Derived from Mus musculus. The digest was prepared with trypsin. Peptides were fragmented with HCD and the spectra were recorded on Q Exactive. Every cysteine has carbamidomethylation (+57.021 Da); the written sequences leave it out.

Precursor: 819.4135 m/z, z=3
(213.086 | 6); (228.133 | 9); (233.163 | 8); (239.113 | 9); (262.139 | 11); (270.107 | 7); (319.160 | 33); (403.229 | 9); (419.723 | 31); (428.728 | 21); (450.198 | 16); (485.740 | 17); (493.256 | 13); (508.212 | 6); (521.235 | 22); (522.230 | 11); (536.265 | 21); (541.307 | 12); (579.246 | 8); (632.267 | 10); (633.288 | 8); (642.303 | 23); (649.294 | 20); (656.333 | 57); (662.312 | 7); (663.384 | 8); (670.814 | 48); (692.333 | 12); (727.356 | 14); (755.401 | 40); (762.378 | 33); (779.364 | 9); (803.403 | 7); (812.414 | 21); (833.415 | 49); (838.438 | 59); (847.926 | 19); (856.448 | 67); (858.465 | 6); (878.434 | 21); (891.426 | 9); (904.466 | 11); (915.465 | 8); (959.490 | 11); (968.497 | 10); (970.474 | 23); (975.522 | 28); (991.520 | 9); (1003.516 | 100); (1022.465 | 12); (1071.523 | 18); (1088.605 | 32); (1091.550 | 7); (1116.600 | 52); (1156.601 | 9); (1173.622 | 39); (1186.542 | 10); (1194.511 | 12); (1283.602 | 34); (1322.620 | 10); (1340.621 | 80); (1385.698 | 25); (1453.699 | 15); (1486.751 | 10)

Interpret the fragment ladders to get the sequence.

A neutral mass of 2455.219 Da follows from the precursor at m/z 819.4135 with charge 3+.

Reading the y ions from the C-terminus, with water plus a proton (19.018) as the start:
y2 262.139: +243.121 = perhaps D + K, or R + S (order unknown)
y3 319.160: +57.021 = G
y4 450.198: +131.038 = M
y5 521.235: +71.037 = A
y6 649.294: +128.059 = Q
y7 762.378: +113.084 = L/I
y8 833.415: +71.037 = A
y9 970.474: +137.059 = H
y10 1071.523: +101.049 = T
y11 1186.542: +115.019 = D
y12 1283.602: +97.060 = P
y13 1340.621: +57.019 = G
y14 1453.699: +113.078 = L/I
Remaining mass between the last y ion and MH+: 1002.53 = unidentified residues

Series: b; read from: N-terminus; start: a proton (1.007):
b? 541.307: +540.300 = unidentified residues
b? 656.333: +115.026 = D
b? 755.401: +99.068 = V
b? 856.448: +101.047 = T
b? 1003.516: +147.068 = F
b? 1116.600: +113.084 = L/I
b? 1173.622: +57.022 = G
b? 1385.698: +212.076 = perhaps D + P (order unknown)
b? 1486.751: +101.053 = T

What the steps support is [gap 540.300]DVTFLGPDTHALQAMG[gap 243.121]; they leave the rest open. L is written for L/I.

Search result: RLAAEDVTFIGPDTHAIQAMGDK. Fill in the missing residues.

540.300 = RLAAE (calculated 540.302)
243.121 = DK (calculated 243.122)
Calculated mass 2455.217 Da; observed 2455.219 Da.

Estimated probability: 0.99
Peak annotations: 213.086: internal PD | 239.113: internal TH | 262.139: y2 | 270.107: internal GPD | 319.160: y3 | 419.723: b8-H2O²⁺ | 428.728: b8²⁺ | 450.198: y4 | 485.740: y9²⁺ | 493.256: b9-H2O²⁺ | 521.235: y5 | 522.230: internal PDTHA | 536.265: y10²⁺ | 541.307: b5 | 632.267: y6-NH3 | 642.303: y12²⁺ | 649.294: y6 | 656.333: b6 | 670.814: y13²⁺ | 727.356: y14²⁺ | 755.401: b7 | 762.378: y7 | 803.403: b15-H2O²⁺ | 812.414: b15²⁺ | 833.415: y8 | 838.438: b8-H2O | 847.926: b16²⁺ | 856.448: b8 | 904.466: b17²⁺ | 959.490: b18-H2O²⁺ | 968.497: b18²⁺ | 970.474: y9 | 975.522: a9 | 1003.516: b9 | 1071.523: y10 | 1088.605: a10 | 1116.600: b10 | 1156.601: b11-NH3 | 1173.622: b11 | 1186.542: y11 | 1283.602: y12 | 1322.620: y13-H2O | 1340.621: y13 | 1385.698: b13 | 1453.699: y14 | 1486.751: b14